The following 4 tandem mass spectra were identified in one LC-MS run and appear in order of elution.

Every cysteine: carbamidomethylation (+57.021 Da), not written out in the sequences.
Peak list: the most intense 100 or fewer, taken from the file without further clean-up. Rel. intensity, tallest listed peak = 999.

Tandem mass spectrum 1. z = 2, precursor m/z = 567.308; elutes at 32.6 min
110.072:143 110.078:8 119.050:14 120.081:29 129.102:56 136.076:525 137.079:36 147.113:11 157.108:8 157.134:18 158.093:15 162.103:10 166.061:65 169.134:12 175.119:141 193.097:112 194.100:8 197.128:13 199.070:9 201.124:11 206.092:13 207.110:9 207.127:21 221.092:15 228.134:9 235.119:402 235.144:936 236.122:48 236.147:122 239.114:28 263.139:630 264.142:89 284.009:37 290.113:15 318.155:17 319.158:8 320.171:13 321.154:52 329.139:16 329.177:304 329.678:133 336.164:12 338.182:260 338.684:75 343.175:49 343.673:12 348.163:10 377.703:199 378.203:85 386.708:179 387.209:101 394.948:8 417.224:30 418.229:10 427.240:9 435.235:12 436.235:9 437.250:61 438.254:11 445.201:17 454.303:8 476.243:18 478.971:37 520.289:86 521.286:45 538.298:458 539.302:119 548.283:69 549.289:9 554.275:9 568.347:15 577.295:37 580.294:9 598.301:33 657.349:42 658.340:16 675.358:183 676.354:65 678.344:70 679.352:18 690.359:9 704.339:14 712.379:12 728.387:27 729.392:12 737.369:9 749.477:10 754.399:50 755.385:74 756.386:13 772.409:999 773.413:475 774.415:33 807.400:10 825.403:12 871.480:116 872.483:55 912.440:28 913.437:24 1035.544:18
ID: VYVPHTVYR
Estimated confidence: very high, 99%
Peaks accounted for:
| m/z | ion |
|---|---|
| 110.072 | immonium H |
| 136.076 | immonium Y |
| 137.079 | immonium Y 13C |
| 157.108 | y1-H2O |
| 158.093 | y1-NH3 |
| 169.134 | internal VP-CO |
| 175.119 | y1 |
| 197.128 | internal VP |
| 201.124 | internal TV |
| 235.119 | internal PH |
| 235.144 | a2 |
| 236.122 | internal PH 13C |
| 236.147 | a2 13C |
| 239.114 | internal HT |
| 263.139 | b2 |
| 264.142 | b2 13C |
| 318.155 | internal PHT-H2O |
| 319.158 | internal PHT-H2O 13C |
| 320.171 | y2-H2O |
| 321.154 | y2-NH3 |
| 329.177 | y5-H2O^2 |
| 329.678 | y5-H2O^2 13C |
| 336.164 | internal PHT |
| 338.182 | y2 |
| 377.703 | y6-H2O^2 |
| 378.203 | y6-H2O^2 13C |
| 386.708 | y6^2 |
| 387.209 | y6^2 13C |
| 427.240 | y7-H2O^2 |
| 435.235 | internal VPHT |
| 437.250 | y3 |
| 438.254 | y3 13C |
| 520.289 | y4-H2O |
| 538.298 | y4 |
| 539.302 | y4 13C |
| 598.301 | internal PHTVY |
| 657.349 | y5-H2O |
| 675.358 | y5 |
| 754.399 | y6-H2O |
| 755.385 | y6-NH3 |
| 756.386 | y6-NH3 13C |
| 772.409 | y6 |
| 773.413 | y6 13C |
| 774.415 | y6 13C2 |
| 871.480 | y7 |
| 872.483 | y7 13C |

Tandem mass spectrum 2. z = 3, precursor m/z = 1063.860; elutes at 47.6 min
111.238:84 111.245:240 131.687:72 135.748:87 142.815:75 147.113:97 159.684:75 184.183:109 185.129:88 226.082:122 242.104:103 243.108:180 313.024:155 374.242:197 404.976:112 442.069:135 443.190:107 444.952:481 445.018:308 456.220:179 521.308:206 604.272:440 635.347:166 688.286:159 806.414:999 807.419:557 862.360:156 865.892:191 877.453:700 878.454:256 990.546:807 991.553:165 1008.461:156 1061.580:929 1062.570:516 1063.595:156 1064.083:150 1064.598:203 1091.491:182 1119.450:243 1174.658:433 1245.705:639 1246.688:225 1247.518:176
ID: RTSGSDEEQEGAGAINQNVALAIAGNNFNLK via the M+1 peak
Estimated confidence: high, 90%
Peaks accounted for:
| m/z | ion |
|---|---|
| 147.113 | y1 |
| 185.129 | internal AI |
| 243.108 | internal NQ |
| 374.242 | y3 |
| 456.220 | internal NQNV |
| 521.308 | y4 |
| 604.272 | b6 |
| 635.347 | y5 |
| 688.286 | b14^2 |
| 806.414 | y7 |
| 807.419 | y7 13C |
| 862.360 | b8 |
| 865.892 | b17^2 |
| 877.453 | y8 |
| 878.454 | y8 13C |
| 990.546 | y9 |
| 991.553 | y9 13C |
| 1061.580 | y10 |
| 1091.491 | b22-NH3^2 |
| 1119.450 | b10 |
| 1174.658 | y11 |
| 1245.705 | y12 |
| 1247.518 | b12 |

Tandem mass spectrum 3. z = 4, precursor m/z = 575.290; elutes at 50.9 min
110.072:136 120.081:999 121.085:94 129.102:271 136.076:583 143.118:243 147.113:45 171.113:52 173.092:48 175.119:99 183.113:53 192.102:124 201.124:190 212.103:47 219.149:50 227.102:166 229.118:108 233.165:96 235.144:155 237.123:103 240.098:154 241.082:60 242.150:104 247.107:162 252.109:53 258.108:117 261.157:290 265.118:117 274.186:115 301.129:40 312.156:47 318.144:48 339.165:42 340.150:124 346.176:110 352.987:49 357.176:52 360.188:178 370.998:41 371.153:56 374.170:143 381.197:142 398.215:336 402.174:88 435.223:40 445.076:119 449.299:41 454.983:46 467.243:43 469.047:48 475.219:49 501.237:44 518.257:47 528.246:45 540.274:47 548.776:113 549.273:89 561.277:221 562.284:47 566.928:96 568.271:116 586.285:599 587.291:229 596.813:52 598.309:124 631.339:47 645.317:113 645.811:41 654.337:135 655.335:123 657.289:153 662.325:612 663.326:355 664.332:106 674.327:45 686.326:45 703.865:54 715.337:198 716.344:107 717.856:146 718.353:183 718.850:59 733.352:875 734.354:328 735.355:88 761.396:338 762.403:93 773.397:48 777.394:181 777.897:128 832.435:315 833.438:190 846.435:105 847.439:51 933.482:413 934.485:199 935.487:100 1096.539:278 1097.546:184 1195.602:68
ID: KSSGPEFLQEVYTAVTYHNK
Estimated confidence: very high, 99%
Peaks accounted for:
| m/z | ion |
|---|---|
| 110.072 | immonium H |
| 120.081 | immonium F |
| 121.085 | immonium F 13C |
| 129.102 | y1-H2O |
| 136.076 | immonium Y |
| 143.118 | internal AV-CO |
| 147.113 | y1 |
| 171.113 | internal AV |
| 173.092 | internal TA |
| 183.113 | internal VT-H2O |
| 201.124 | internal VT |
| 227.102 | internal PE |
| 229.118 | internal EV |
| 237.123 | internal YT-CO |
| 240.098 | internal QE-H2O |
| 242.150 | internal LQ |
| 247.107 | internal YT-H2O |
| 252.109 | internal HN |
| 258.108 | internal QE |
| 261.157 | y2 |
| 265.118 | internal YT |
| 301.129 | internal YH |
| 339.165 | internal QEV-H2O |
| 357.176 | internal QEV |
| 360.188 | b4 |
| 374.170 | internal PEF |
| 381.197 | y6^2 |
| 398.215 | y3 |
| 402.174 | internal TYH |
| 435.223 | internal VYTA |
| 467.243 | y8^2 |
| 518.257 | internal EFLQ |
| 548.776 | y9^2 |
| 549.273 | y9^2 13C |
| 561.277 | y4 |
| 562.284 | y4 13C |
| 568.271 | b6-H2O |
| 586.285 | b6 |
| 587.291 | b6 13C |
| 598.309 | y10^2 |
| 662.325 | y5 |
| 663.326 | y5 13C |
| 664.332 | y5 13C2 |
| 674.327 | b12-H2O^2 |
| 715.337 | b7-H2O |
| 716.344 | b7-H2O 13C |
| 717.856 | y12-H2O^2 |
| 718.353 | y12-NH3^2 |
| 718.850 | y12-NH3^2 13C |
| 733.352 | b7 |
| 734.354 | b7 13C |
| 735.355 | b7 13C2 |
| 761.396 | y6 |
| 762.403 | y6 13C |
| 832.435 | y7 |
| 833.438 | y7 13C |
| 846.435 | b8 |
| 847.439 | b8 13C |
| 933.482 | y8 |
| 934.485 | y8 13C |
| 935.487 | y8 13C2 |
| 1096.539 | y9 |
| 1097.546 | y9 13C |
| 1195.602 | y10 |

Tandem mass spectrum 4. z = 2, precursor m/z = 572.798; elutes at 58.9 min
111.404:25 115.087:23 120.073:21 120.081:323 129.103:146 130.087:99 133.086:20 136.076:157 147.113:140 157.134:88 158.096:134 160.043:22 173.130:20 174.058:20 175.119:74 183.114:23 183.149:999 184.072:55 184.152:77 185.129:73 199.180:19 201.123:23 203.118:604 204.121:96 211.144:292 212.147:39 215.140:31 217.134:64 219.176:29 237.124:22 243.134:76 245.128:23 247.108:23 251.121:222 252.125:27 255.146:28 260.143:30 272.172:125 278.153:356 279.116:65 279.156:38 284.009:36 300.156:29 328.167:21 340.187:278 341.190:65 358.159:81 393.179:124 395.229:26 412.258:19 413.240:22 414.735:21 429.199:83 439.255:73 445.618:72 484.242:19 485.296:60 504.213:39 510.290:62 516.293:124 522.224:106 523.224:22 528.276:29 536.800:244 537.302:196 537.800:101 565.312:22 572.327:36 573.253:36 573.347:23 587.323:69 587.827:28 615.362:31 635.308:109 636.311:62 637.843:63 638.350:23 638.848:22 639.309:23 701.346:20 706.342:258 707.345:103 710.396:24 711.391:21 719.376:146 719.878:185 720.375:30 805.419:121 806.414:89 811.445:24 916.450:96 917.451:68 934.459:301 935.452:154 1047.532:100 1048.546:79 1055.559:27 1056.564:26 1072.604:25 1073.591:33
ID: PIEVAIEDMK
Estimated confidence: very high, 99%
Peaks accounted for:
| m/z | ion |
|---|---|
| 129.103 | y1-H2O |
| 130.087 | y1-NH3 |
| 147.113 | y1 |
| 157.134 | internal AI-CO |
| 183.149 | a2 |
| 184.152 | a2 13C |
| 185.129 | internal AI |
| 211.144 | b2 |
| 212.147 | b2 13C |
| 215.140 | internal IE-CO |
| 243.134 | internal IE |
| 260.143 | y2-H2O |
| 278.153 | y2 |
| 279.156 | y2 13C |
| 300.156 | internal EVA |
| 340.187 | b3 |
| 341.190 | b3 13C |
| 358.159 | internal IED |
| 393.179 | y3 |
| 413.240 | internal IEVA |
| 429.199 | internal AIED |
| 439.255 | b4 |
| 504.213 | y4-H2O |
| 510.290 | b5 |
| 522.224 | y4 |
| 523.224 | y4 13C |
| 635.308 | y5 |
| 636.311 | y5 13C |
| 706.342 | y6 |
| 707.345 | y6 13C |
| 805.419 | y7 |
| 916.450 | y8-H2O |
| 917.451 | y8-H2O 13C |
| 934.459 | y8 |
| 1047.532 | y9 |

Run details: Sample: Homo sapiens. Fragmentation by HCD.